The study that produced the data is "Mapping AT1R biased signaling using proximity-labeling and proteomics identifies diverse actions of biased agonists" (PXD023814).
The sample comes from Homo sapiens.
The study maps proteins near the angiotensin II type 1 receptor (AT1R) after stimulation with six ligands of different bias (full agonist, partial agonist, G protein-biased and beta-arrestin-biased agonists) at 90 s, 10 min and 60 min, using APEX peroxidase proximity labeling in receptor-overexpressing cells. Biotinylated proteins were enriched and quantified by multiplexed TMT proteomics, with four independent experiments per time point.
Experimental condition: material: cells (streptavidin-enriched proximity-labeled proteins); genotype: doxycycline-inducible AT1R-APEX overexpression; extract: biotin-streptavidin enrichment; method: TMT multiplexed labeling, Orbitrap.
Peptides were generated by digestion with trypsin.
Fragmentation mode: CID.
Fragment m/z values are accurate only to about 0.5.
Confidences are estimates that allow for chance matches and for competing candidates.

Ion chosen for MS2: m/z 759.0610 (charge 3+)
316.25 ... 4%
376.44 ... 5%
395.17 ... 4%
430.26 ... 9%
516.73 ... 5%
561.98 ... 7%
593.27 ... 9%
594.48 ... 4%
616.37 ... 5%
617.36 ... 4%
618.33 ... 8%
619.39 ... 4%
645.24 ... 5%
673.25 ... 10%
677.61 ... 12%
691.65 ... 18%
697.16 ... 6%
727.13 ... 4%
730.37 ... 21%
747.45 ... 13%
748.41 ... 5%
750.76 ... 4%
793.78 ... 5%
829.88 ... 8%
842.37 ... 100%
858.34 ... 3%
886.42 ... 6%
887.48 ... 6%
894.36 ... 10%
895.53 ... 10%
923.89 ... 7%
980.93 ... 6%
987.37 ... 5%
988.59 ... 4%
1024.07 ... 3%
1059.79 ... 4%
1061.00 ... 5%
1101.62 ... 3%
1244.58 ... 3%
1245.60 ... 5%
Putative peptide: [TMT6plex]-SGEGGLQELSGHFENQK[TMT6plex] (confidence 99%)
Modifications: a TMT 6/10/11-plex tag on the N-terminus and a TMT 6/10/11-plex tag on K17 | Theoretical neutral mass: 2274.1646 Da | Bonds covered: 7 of 16 | Protein match: Drebrin (DBN1, Q16643) | Location: 46-62 | Species: Homo sapiens | Measured neutral mass: 2274.161 Da | Peptide ends: one end was not made by the enzyme | Order not fixed by the main ion series: S1-L6, Q7-E8, L9-G11, Q16-K17
Fragment ions: y3 at 618.33 | y3 isotope at 619.39 | b12++ at 691.65 | b6 at 730.37 | y4 at 747.45 | y4 isotope at 748.41 | b15++ at 886.42 | y5 at 894.36 | b8 at 987.37 | b11 at 1244.58